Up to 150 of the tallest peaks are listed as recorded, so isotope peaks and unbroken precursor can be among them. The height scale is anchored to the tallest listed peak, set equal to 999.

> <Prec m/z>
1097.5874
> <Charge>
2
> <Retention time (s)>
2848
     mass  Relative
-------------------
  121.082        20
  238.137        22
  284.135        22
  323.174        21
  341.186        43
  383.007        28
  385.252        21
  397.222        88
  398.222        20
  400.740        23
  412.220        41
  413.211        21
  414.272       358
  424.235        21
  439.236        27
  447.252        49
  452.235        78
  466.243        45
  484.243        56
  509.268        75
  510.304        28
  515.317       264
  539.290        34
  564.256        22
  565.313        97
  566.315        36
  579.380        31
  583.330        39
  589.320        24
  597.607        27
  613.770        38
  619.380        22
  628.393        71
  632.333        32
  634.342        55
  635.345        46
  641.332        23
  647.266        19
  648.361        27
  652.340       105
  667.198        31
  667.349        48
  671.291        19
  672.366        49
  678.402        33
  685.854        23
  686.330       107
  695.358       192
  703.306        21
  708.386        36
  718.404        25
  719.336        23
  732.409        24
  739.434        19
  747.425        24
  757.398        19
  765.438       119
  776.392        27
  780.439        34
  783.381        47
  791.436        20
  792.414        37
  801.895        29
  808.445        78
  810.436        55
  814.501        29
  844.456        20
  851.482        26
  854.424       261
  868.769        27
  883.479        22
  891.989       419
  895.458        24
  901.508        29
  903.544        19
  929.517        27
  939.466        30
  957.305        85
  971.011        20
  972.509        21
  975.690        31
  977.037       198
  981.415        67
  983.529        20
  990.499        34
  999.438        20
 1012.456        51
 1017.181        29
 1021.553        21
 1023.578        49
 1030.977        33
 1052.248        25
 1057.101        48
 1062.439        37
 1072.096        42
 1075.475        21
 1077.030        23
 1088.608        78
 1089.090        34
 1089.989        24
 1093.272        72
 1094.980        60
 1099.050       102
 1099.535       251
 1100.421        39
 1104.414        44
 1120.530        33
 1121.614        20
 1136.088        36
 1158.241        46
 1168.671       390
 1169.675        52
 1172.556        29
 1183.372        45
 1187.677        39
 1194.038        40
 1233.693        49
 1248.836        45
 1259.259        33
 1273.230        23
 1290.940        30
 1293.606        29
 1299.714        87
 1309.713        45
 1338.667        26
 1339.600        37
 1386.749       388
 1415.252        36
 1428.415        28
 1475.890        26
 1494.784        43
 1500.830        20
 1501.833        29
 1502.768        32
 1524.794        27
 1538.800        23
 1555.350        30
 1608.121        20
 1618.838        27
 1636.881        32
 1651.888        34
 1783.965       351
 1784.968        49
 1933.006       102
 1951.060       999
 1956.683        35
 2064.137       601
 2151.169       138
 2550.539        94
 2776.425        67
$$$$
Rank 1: (+43.01)-SLPAPWLSMAPVSWITPGLK
Confidence: 90%
Error: -2.5 ppm | Share of listed intensity explained: 47% | Bonds covered: 13 of 19 | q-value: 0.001 | Protein's organism: Homo sapiens | Neutral mass: 2193.160 Da
Peak identities: 323.17 b(3)-H2O; 341.19 b(3); 397.22 PWL internal; 398.22 PWL internal+i; 412.22 b(4); 414.27 y(4); 509.27 b(5); 515.32 y(5); 565.31 PAPWL internal; 566.32 PAPWL internal+i; 628.39 y(6); 686.33 PWLSMA internal; 695.36 b(6); 780.44 a(7); 808.45 b(7); 883.48 y(16)-NH3^2; 891.99 y(16)^2; 895.46 b(8); 901.51 y(8); 1023.58 y(19)-H2O^2; 1088.61 precursor-H2O^2; 1089.09 precursor-NH3^2; 1168.67 y(11); 1169.68 y(11)+i; 1299.71 y(12); 1386.75 y(13); 1933.01 y(18)-H2O; 1951.06 y(18); 2064.14 y(19)

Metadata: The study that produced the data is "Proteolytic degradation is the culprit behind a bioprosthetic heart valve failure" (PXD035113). Sample: Homo sapiens. The proteins were cleaved with trypsin. MS/MS acquired on maXis.